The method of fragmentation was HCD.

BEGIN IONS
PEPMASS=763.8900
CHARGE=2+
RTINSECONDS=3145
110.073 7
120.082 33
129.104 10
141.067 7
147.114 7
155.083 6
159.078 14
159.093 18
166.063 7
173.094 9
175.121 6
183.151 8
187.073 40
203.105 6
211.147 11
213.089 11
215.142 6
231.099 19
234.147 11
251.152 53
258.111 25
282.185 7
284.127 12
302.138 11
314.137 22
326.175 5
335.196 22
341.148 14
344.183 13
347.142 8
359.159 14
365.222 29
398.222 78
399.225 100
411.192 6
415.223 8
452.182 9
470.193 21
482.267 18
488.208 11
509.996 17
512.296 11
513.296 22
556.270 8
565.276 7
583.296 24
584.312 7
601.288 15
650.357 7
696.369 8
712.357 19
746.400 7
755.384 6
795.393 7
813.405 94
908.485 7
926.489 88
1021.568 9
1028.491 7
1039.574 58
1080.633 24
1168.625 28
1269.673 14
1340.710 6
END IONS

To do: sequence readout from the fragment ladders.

The precursor appears at m/z 763.8900 with charge 2+; its neutral mass is 1525.765 Da.

We read the y series from the C-terminus, starting from water plus a proton (19.018):
y1 147.114: +128.096 = K
y2 234.147: +87.033 = S
y3 335.196: +101.049 = T
y4 482.267: +147.071 = F
y6 712.357: +230.090 = perhaps E + T, or M + V (order unknown)
y7 813.405: +101.048 = T
y8 926.489: +113.084 = L/I
y9 1039.574: +113.085 = L/I
y10 1168.625: +129.051 = E
y11 1269.673: +101.048 = T
y12 1340.710: +71.037 = A
Difference between MH+ and the last y ion: 186.06 = perhaps W, or A + D, or E + G (order unknown)

With a proton (1.007) as the starting point, the b ladder from the N-terminus reads:
b? 187.073: +186.066 = perhaps W, or A + D, or E + G (order unknown)
b? 258.111: +71.038 = A
b? 359.159: +101.048 = T
b? 488.208: +129.049 = E
b? 601.288: +113.080 = L/I

Combined: [gap 186.066]ATELLT[gap 230.090]FTSK. These steps give only the mass of each gap. Each L may be isoleucine.

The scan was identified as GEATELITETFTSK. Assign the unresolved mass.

GE accounts for the 186.066 gap (calc. 186.064).
ET accounts for the 230.090 gap (calc. 230.090).
The whole peptide comes to 1525.751 Da, against 1525.765 measured.

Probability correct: 0.99
Interpreted peaks:
mz,ion
120.082,imm. F
129.104,y1-H2O
147.114,y1
155.083,int. AT-H2O
159.078,a2
173.094,int. AT
187.073,b2
203.105,int. TE-CO
213.089,int. TE-H2O
215.142,int. IT
231.099,int. TE
234.147,y2
258.111,b3
284.127,int. EAT-H2O
302.138,int. EAT
326.175,int. TEL-H2O
335.196,y3
341.148,b4-H2O
344.183,int. TEL
359.159,b4
415.223,int. ATEL
470.193,b5-H2O
482.267,y4
488.208,b5
601.288,b6
696.369,b7-H2O
712.357,y6
755.384,parent-NH3++
795.393,y7-H2O
813.405,y7
908.485,y8-H2O
926.489,y8
1021.568,y9-H2O
1039.574,y9
1168.625,y10
1269.673,y11
1340.710,y12